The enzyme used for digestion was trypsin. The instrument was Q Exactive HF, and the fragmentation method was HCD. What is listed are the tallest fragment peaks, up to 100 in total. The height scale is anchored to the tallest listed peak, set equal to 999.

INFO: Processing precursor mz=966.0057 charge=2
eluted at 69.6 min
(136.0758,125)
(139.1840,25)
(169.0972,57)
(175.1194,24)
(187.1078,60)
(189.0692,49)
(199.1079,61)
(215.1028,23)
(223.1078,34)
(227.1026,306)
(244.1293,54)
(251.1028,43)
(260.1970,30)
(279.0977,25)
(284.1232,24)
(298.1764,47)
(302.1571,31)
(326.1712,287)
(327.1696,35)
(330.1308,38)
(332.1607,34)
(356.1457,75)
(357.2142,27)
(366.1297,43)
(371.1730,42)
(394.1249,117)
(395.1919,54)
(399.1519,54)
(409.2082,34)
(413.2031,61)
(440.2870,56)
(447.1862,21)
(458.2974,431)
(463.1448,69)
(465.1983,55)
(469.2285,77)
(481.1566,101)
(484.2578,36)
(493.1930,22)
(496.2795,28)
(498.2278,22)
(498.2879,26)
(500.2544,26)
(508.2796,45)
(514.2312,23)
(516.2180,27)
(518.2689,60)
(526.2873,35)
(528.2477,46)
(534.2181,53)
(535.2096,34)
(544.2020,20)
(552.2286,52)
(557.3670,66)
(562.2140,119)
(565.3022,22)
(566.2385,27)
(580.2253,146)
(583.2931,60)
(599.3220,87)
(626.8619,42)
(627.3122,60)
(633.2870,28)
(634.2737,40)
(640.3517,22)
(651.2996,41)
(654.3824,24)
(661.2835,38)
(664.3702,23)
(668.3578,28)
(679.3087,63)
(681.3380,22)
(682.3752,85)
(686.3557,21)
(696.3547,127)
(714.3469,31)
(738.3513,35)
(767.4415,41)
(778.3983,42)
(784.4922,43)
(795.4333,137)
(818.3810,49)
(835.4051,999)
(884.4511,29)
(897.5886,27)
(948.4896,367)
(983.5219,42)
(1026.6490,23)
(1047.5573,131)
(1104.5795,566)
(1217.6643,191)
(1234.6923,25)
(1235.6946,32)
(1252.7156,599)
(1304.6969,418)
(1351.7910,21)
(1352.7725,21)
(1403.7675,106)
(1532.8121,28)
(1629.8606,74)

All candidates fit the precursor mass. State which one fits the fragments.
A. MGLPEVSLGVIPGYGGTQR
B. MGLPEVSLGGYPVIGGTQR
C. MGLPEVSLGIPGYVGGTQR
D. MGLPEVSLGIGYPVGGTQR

A, sequence MGLPEVSLGVIPGYGGTQR.

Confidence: high
Fragment matches: y8 835.4051, y11 1104.5795, y13 1304.6969, y9 948.4896, int(PE) 227.1026, int(PEV) 326.1712, y12 1217.6643, y10 1047.5573, imm. Y 136.0758, y14 1403.7675, a6 599.3220, y16 1629.8606, int(PEVS) 413.2031, int(PE-CO) 199.1079, b6 627.3122, y5 518.2689, int(VS) 187.1078, int(VS-H2O) 169.0972, y8-NH3 818.3810, b2 189.0692, b5 528.2477, b10 983.5219, int(PEVSL) 526.2873, y7 738.3513, b7 714.3469, b3 302.1571, b9 884.4511, y15 1532.8121, int(VSLG) 357.2142, y5-H2O 500.2544, y1 175.1194, y6 681.3380, a7 686.3557